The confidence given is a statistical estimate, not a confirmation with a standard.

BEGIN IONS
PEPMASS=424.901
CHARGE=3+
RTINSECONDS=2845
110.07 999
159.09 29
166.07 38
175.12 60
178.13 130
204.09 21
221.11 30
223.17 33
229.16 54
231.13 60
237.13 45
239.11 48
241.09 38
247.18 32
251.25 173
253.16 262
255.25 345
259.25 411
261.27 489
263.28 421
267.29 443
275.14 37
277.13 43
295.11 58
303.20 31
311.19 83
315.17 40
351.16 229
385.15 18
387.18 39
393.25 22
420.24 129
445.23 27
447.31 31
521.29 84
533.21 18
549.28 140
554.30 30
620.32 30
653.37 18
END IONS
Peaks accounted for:
175.12 → y1 +R
554.30 → y4 +EHI
653.37 → y5 +V
420.24 → b1 +(tmtpro)-D
549.28 → b2 +E
620.32 → b3 +A
521.29 → a2
110.07 → imm. H
Candidate sequences:
* (tmtpro)-DEAVEHIR 95%
Matched intensity: 28%; Bond coverage: 5 of 7; Source protein: Complex I intermediate-associated protein 30, mitochondrial (Ndufaf1, G3H103); Species: Cricetulus griseus; Neutral mass: 1271.681 Da

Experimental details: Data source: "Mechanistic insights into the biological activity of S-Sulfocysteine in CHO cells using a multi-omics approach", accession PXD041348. Species sampled: Cricetulus griseus. Proteins were subjected to digestion with trypsin. Source instrument: timsTOF Pro.